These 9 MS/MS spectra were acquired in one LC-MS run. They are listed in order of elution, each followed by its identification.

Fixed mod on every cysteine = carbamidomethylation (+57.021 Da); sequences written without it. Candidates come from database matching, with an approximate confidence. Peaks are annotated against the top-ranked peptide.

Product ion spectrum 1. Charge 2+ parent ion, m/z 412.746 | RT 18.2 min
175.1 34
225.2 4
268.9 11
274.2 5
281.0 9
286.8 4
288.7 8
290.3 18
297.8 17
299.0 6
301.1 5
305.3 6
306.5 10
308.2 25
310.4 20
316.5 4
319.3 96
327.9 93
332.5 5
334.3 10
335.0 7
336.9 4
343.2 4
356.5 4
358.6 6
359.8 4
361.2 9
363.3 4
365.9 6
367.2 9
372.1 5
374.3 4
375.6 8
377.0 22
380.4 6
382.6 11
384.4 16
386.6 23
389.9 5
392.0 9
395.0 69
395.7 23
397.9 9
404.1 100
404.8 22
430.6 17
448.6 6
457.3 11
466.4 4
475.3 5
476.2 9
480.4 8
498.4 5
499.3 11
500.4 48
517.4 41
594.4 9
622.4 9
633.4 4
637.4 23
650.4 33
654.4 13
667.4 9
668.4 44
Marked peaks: 175.1 = y1 +R | 517.4 = y4 +SVR | 654.4 = y5 +H | 327.9 = y5²⁺ | 384.4 = y6²⁺ +L | 308.2 = b3 +GLH | 650.4 = b6 +SVR | 499.3 = y4-H2O | 637.4 = y5-NH3 | 290.3 = b3-H2O | 476.2 = b5-H2O | 633.4 = b6-NH3 | 622.4 = a6 | 404.1 = parent-H2O²⁺
Possible identities:
* GLHSVRR | 95%
PTMs: none
Calculated monoisotopic mass: 823.4777 Da
Bond coverage: 4 of 6

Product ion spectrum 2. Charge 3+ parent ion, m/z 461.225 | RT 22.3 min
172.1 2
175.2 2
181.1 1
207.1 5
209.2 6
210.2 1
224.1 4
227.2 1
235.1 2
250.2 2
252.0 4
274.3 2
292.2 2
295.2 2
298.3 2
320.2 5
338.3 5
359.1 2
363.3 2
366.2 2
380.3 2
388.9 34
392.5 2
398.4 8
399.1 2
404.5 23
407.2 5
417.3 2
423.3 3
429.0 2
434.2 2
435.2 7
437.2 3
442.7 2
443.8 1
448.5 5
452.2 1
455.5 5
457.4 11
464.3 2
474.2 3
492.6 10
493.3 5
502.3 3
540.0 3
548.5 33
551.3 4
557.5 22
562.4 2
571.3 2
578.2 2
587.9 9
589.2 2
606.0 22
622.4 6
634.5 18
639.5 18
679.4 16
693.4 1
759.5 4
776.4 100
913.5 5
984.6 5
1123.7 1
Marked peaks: 175.2 = y1 +R | 437.2 = y3 +YV | 551.3 = y4 +N | 622.4 = y5 +A | 679.4 = y6 +G | 776.4 = y7 +P | 388.9 = y7²⁺ | 913.5 = y8 +H | 457.4 = y8²⁺ | 984.6 = y9 +A | 492.6 = y9²⁺ | 557.5 = y10²⁺ +E | 606.0 = y11²⁺ +P | 404.5 = y11³⁺ | 634.5 = y12²⁺ +G | 172.1 = b2 +NG | 759.5 = y7-NH3 | 548.5 = y10-H2O²⁺ | 407.2 = b9-H2O²⁺ | 398.4 = y11-H2O³⁺ or b4
Possible identities:
* NGPEAHPGANYVR | 99%
PTMs: none
Calculated monoisotopic mass: 1380.6535 Da
Bond coverage: 11 of 12

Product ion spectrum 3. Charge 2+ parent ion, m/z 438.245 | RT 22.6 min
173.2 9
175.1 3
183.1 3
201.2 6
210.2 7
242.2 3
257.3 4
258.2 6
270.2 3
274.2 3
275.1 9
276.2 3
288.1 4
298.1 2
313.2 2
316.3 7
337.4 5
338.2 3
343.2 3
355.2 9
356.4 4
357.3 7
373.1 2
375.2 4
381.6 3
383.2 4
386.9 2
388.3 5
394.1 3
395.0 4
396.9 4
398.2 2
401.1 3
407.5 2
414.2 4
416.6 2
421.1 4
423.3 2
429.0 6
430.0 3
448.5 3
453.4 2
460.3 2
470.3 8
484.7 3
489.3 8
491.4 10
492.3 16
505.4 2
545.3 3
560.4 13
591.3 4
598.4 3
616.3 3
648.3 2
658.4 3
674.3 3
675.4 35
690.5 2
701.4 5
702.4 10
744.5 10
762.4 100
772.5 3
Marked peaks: 275.1 = y2 +QK | 388.3 = y3 +L | 489.3 = y4 +T | 560.4 = y5 +A | 675.4 = y6 +D | 762.4 = y7 +S | 201.2 = b2 +IS | 316.3 = b3 +D | 258.2 = y2-NH3 | 658.4 = y6-NH3 | 744.5 = y7-H2O | 183.1 = b2-H2O | 470.3 = b5-H2O | 173.2 = a2 | 288.1 = a3
Possible identities:
* ISDATLQK | 99%
PTMs: none
Calculated monoisotopic mass: 874.4760 Da
Bond coverage: 6 of 7

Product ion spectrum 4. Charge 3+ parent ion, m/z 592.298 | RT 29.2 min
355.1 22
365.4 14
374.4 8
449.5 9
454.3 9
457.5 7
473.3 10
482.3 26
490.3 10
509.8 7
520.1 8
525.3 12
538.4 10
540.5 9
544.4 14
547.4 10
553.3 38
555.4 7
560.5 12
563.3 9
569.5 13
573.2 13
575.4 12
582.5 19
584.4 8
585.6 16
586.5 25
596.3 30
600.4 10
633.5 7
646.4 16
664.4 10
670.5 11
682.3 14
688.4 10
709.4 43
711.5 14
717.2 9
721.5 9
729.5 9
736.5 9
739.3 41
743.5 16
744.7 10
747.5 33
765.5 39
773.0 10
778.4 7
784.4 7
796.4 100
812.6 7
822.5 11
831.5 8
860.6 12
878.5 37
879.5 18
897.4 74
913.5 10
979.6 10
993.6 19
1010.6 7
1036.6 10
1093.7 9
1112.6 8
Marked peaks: 482.3 = y3 +FCR | 553.3 = y4 +A | 682.3 = y5 +E | 739.3 = y6 +G | 796.4 = y7 +G | 897.4 = y8 +T | 449.5 = y8²⁺ | 1010.6 = y9 +L | 563.3 = b5 | 664.4 = b6 +T | 765.5 = b7 +T | 878.5 = b8 +L | 979.6 = b9 +T | 490.3 = b9²⁺ | 1036.6 = b10 +G | 1093.7 = b11 +G | 778.4 = y7-H2O | 633.5 = y12-H2O²⁺ | 646.4 = b6-H2O | 747.5 = b7-H2O | 860.6 = b8-H2O | 509.8 = b10-H2O²⁺ | 538.4 = b11-H2O²⁺ | 547.4 = b11²⁺ or y10-H2O²⁺ | 586.5 = parent-H2O³⁺ | 879.5 = b8 isotope
Possible identities:
* KVTYATTLTGGEAFCR | 99%
PTMs: only the fixed ones
Calculated monoisotopic mass: 1773.8720 Da
Bond coverage: 9 of 15

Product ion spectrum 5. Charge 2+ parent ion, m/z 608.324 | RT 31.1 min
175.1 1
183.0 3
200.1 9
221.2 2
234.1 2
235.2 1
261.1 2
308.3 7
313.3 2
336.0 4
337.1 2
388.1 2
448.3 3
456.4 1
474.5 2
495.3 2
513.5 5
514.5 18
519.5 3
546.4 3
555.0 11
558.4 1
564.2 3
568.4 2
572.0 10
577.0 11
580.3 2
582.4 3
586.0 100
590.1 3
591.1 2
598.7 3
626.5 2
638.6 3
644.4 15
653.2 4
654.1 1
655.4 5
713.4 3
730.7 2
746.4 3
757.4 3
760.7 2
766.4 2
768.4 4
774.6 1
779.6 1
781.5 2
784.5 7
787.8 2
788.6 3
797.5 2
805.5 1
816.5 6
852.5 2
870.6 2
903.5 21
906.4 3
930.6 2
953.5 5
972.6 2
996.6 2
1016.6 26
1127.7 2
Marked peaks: 448.3 = y4 | 644.4 = y6 +PV | 816.5 = y8 +GD | 903.5 = y9 +S | 1016.6 = y10 +I | 200.1 = b2 +AQ | 768.4 = b8 | 183.0 = b2-NH3
Possible identities:
* AQISGDPVGMLK | 90%
PTMs: none
Calculated monoisotopic mass: 1214.6329 Da
Bond coverage: 5 of 11

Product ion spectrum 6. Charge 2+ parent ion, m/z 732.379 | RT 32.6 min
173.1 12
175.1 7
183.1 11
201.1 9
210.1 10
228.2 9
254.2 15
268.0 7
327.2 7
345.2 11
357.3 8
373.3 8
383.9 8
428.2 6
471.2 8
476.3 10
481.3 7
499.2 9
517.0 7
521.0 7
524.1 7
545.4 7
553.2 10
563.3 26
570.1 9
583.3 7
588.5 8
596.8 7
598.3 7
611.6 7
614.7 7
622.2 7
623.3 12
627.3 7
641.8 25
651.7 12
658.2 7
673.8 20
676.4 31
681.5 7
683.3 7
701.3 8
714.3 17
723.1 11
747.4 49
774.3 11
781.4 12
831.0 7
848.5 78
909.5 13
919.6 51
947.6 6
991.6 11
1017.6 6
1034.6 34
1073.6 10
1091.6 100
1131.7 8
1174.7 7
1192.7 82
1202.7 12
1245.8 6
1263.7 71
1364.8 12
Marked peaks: 175.1 = y1 +R | 476.3 = y4 +GIM | 563.3 = y5 +S | 676.4 = y6 +L | 747.4 = y7 +A | 848.5 = y8 +T | 919.6 = y9 +A | 1034.6 = y10 +D | 1091.6 = y11 +G | 1192.7 = y12 +T | 596.8 = y12²⁺ | 1263.7 = y13 +A | 1364.8 = y14 +T | 201.1 = b2 +VT | 373.3 = b4 +AT | 1073.6 = y11-H2O | 1174.7 = y12-H2O | 1245.8 = y13-H2O | 623.3 = y13-H2O²⁺ | 183.1 = b2-H2O | 254.2 = b3-H2O | 598.3 = b7-H2O | 173.1 = a2 | 345.2 = a4
Possible identities:
* VTATGDATALSGIMR | 99%
PTMs: none
Calculated monoisotopic mass: 1462.7450 Da
Bond coverage: 12 of 14

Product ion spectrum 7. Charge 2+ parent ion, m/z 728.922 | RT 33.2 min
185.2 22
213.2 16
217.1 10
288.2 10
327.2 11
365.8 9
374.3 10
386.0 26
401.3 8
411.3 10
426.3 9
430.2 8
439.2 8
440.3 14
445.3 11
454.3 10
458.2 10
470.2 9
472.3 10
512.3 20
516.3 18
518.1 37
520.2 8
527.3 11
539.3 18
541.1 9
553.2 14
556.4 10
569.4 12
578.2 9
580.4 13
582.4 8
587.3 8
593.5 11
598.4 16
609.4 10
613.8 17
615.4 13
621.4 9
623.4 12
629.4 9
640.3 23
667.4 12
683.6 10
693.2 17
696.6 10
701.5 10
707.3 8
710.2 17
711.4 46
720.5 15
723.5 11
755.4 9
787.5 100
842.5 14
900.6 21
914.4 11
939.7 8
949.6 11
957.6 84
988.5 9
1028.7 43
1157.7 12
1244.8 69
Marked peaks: 374.3 = y4 | 445.3 = y5 +A | 516.3 = y6 +A | 629.4 = y7 +I | 365.8 = y8²⁺ +T | 787.5 = y9 +G | 900.6 = y10 +I | 957.6 = y11 +G | 1028.7 = y12 +A | 1157.7 = y13 +E | 1244.8 = y14 +S | 213.2 = b2 +LV | 939.7 = y11-H2O | 411.3 = b4-H2O | 539.3 = b6-H2O | 185.2 = a2 | 401.3 = a4 | 472.3 = a5
Possible identities:
* LVSEAGIGTIAAGVAK | 99%
PTMs: none
Calculated monoisotopic mass: 1455.8297 Da
Bond coverage: 11 of 15

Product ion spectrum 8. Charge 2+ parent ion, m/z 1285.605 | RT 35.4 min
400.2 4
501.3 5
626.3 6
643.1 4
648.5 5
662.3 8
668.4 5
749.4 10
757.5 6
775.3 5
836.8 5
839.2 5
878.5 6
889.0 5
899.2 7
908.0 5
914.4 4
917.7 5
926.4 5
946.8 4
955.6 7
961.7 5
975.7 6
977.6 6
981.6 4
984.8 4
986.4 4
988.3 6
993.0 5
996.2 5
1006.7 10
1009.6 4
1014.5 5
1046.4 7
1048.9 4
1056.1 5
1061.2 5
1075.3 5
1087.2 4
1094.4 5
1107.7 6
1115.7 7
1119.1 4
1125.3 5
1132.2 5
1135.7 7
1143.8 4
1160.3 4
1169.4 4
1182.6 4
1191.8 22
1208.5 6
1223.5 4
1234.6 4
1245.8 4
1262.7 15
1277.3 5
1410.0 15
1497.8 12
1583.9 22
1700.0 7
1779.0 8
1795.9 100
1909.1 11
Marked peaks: 501.3 = y4 | 648.5 = y5 +F | 749.4 = y6 +T | 878.5 = y7 +E | 1006.7 = y8 +Q | 1191.8 = y10 +GQ | 1262.7 = y11 +A | 1410.0 = y12 +F | 1583.9 = y14 +SS | 1795.9 = y16 +PD | 1909.1 = y17 +L | 662.3 = b7 | 775.3 = b8 +L | 1779.0 = y16-NH3 | 400.2 = b5-H2O | 757.5 = b8-H2O
Possible identities:
* SSATAEDLPDSSFAGQQETFLNVR | 90%
PTMs: none
Calculated monoisotopic mass: 2569.1932 Da
Bond coverage: 11 of 23

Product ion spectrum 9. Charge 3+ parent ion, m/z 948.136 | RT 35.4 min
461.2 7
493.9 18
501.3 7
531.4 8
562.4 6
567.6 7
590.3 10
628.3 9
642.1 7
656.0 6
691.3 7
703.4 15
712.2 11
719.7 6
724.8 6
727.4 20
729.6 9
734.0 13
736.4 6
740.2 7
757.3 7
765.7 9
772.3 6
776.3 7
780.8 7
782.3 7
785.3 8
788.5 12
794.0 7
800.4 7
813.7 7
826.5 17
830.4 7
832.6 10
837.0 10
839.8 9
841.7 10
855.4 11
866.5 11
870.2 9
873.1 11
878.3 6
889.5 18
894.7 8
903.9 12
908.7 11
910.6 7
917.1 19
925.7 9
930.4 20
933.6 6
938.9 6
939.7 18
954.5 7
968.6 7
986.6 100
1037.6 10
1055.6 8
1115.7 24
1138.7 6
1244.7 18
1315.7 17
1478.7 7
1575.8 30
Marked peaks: 531.4 = y5 | 703.4 = y7 +TA | 832.6 = y8 +E | 889.5 = y9 +G | 986.6 = y10 +P | 493.9 = y10²⁺ | 1115.7 = y11 +E | 1244.7 = y12 +E | 1315.7 = y13 +A | 1478.7 = y14 +Y | 740.2 = y14²⁺ | 1575.8 = y15 +P | 788.5 = y15²⁺ | 939.7 = b9
Possible identities:
* LVPEVGMNVVGATPYAEEPGETAAVEGR | 90%
PTMs: none
Calculated monoisotopic mass: 2841.3855 Da
Bond coverage: 11 of 27

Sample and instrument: The sample: run type: fraction series; organism: Candidatus Nanohaloarchaeum antarcticus with Halorubrum lacusprofundi (enrichment co-culture); material: cells (whole cell protein extract); extract: SDS-PAGE gel slice, in-gel trypsin digest; fraction: gel slice 175-315 kDa. Protease for the digest: trypsin. Tandem mass spectra were obtained on Orbitrap Fusion Lumos. Expect fragment mass errors of up to 0.5 m/z.